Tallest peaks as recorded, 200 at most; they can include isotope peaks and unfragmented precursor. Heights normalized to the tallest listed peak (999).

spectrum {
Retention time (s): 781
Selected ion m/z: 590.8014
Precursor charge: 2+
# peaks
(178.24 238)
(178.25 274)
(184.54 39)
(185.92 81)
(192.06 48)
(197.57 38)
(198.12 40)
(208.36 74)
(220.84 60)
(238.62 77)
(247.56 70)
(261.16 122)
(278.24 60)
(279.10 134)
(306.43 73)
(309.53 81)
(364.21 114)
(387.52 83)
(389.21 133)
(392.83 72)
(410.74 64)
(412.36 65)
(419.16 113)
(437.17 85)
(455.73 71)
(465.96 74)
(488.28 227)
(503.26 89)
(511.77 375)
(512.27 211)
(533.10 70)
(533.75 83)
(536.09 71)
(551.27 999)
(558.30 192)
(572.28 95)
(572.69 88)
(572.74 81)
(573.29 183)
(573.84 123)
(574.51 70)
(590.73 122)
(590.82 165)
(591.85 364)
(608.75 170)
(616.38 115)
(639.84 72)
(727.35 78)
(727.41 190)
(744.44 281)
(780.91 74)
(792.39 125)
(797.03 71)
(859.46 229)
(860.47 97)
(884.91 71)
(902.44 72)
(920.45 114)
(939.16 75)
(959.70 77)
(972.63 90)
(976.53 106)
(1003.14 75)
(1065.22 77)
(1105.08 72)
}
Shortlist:
1. GTYDQKVQGGK: 0.99
Modifications: none
Monoisotopic mass: 1179.5884 Da
Cleavages seen: 7 of 10
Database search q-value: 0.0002
Taxon: Homo sapiens
Neutral mass: 1179.588 Da
Assigned peaks: y3 261.16, y4 389.21, y5 488.28, y6 616.38, y7 744.44, y8 859.46, y9 2+ 511.77, b4 437.17, b7 792.39, b8 920.45, y7-NH3 727.41, y7-NH3 2+ 364.21, y9-NH3 2+ 503.26, b4-H2O 419.16, b8-H2O 902.44, y9 2+ M+1 512.27, y8 M+1 860.47

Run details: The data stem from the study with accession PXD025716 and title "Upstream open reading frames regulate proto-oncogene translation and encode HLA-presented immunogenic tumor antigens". Sample: Homo sapiens. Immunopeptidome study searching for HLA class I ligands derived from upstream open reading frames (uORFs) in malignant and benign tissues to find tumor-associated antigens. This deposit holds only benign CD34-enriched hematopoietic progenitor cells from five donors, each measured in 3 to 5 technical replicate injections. No protease was added before measurement. Dissociation method: CID.